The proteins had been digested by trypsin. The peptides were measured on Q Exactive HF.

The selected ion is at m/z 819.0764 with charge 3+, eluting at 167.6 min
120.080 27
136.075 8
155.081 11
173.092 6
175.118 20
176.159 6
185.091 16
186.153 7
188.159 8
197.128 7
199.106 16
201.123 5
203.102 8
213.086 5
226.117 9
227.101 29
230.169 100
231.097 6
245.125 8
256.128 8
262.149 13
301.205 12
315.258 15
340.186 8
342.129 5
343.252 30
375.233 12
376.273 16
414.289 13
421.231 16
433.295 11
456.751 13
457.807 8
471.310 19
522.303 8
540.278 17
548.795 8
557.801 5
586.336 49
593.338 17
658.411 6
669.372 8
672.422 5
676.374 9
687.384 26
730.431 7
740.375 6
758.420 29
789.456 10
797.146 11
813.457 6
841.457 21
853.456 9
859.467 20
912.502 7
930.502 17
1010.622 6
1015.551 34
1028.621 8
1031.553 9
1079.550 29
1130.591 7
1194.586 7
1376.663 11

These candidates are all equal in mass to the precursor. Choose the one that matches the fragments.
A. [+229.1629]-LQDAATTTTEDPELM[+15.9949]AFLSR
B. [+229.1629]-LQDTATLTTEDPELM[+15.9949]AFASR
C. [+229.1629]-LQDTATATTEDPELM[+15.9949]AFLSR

Choice C, [+229.1629]-LQDTATATTEDPELM[+15.9949]AFLSR.

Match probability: 0.99
Explained peaks: 120.080 = immonium F | 155.081 = internal TA-H2O | 173.092 = internal TA | 175.118 = y1 | 185.091 = internal DP-CO | 199.106 = internal PE-CO | 201.123 = internal LS | 203.102 = internal TT | 213.086 = internal DP | 227.101 = internal PE | 230.169 = intact tag | 231.097 = internal TE | 245.125 = y2-NH3 | 262.149 = y2 | 315.258 = a1 | 340.186 = internal PEL | 342.129 = internal EDP | 343.252 = b1 | 375.233 = y3 | 471.310 = b2 | 522.303 = y4 | 540.278 = y9++ | 586.336 = b3 | 593.338 = y5 | 669.372 = b4-H2O | 676.374 = y6-CH4SO | 687.384 = b4 | 730.431 = a5 | 740.375 = y6 | 758.420 = b5 | 789.456 = y7-CH4SO | 841.457 = b6-H2O | 853.456 = y7 | 859.467 = b6 | 912.502 = b7-H2O | 930.502 = b7 | 1015.551 = y9-CH4SO | 1031.553 = b8 | 1079.550 = y9 | 1194.586 = y10 | 1376.663 = b11